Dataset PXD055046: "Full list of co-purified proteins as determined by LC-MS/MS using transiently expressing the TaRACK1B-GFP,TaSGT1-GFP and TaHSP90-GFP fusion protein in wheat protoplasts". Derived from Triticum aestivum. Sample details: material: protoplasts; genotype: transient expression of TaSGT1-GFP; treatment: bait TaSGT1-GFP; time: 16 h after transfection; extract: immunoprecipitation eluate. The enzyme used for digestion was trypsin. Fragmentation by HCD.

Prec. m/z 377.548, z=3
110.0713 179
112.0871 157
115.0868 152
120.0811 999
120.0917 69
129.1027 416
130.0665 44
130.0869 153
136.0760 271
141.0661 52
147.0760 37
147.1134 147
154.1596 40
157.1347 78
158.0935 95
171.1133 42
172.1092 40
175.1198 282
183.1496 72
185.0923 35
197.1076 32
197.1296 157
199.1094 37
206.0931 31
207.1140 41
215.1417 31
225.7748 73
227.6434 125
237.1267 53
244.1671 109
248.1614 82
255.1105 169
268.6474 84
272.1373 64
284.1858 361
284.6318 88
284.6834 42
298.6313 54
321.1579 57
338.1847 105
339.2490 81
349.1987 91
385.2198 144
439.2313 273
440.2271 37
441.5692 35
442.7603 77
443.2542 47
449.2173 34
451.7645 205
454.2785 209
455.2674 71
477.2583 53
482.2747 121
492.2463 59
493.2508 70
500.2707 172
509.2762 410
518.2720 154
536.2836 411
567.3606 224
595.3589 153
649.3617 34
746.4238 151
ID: IDRPLPTYR [99%]
PTMs: none; Molecular formula: C51H83N15O14; Monoisotopic mass: 1129.6244 Da
Fragment ions: 112.0871 -> imm R-NH3; 136.0760 -> imm Y; 158.0935 -> y1-NH3; 175.1198 -> y1; 268.6474 -> y4²⁺; 321.1579 -> y2-NH3; 338.1847 -> y2; 385.2198 -> b3; 439.2313 -> y3; 442.7603 -> y7-H2O²⁺; 443.2542 -> y7-NH3²⁺; 451.7645 -> y7²⁺; 454.2785 -> a4; 482.2747 -> b4; 500.2707 -> y8-H2O²⁺; 509.2762 -> y8²⁺; 518.2720 -> y4-H2O; 536.2836 -> y4; 567.3606 -> a5; 595.3589 -> b5; 649.3617 -> y5; 746.4238 -> y6